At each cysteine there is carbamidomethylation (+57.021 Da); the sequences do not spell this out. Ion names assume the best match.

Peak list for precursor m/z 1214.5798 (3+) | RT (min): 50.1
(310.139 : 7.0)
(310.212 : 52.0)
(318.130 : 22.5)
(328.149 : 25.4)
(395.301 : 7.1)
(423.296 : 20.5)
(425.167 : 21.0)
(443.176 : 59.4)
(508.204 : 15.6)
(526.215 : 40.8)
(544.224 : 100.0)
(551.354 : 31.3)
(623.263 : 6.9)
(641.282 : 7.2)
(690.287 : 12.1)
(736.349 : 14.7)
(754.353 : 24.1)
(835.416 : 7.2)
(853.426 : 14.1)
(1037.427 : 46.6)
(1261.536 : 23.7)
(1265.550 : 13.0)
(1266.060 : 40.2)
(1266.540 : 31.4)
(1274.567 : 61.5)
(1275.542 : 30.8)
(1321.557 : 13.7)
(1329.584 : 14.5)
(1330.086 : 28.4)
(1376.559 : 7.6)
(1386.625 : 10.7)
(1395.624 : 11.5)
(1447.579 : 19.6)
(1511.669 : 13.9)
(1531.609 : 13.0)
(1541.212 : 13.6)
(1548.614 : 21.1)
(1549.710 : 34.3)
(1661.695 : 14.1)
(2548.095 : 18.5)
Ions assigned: 690.29 is y6, 1037.43 is y9, 1261.54 is y11, 1376.56 is y12, 1447.58 is y13, 1548.61 is y14, 1661.70 is y15, 2548.10 is y24, 1274.57 is y24^2+, 1549.71 is y29^2+, 328.15 is b3, 443.18 is b4, 544.22 is b5, 641.28 is b6, 754.35 is b7, 853.43 is b8, 1531.61 is y14-NH3, 1265.55 is y24-H2O^2+, 1266.06 is y24-NH3^2+, 1329.58 is y25-H2O^2+, 1330.09 is y25-NH3^2+, 1386.63 is y26-NH3^2+, 1541.21 is y29-NH3^2+, 310.14 is b3-H2O, 425.17 is b4-H2O, 526.22 is b5-H2O, 623.26 is b6-H2O, 736.35 is b7-H2O, 835.42 is b8-H2O, 310.21 is PIV internal, 318.13 is TDT internal, 423.30 is PIVI internal, 551.35 is PIVIQ internal
Peptide candidates:
1. (+26.02)-EATDTPIVIQPASATETTQLTADSHPSYHTDGFN	0.40
Precursor neutral mass: 3640.718 Da

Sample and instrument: The origin of the sample is Mus musculus. Enzymatic digestion was performed using trypsin. Fragmentation: HCD; instrument: Q Exactive.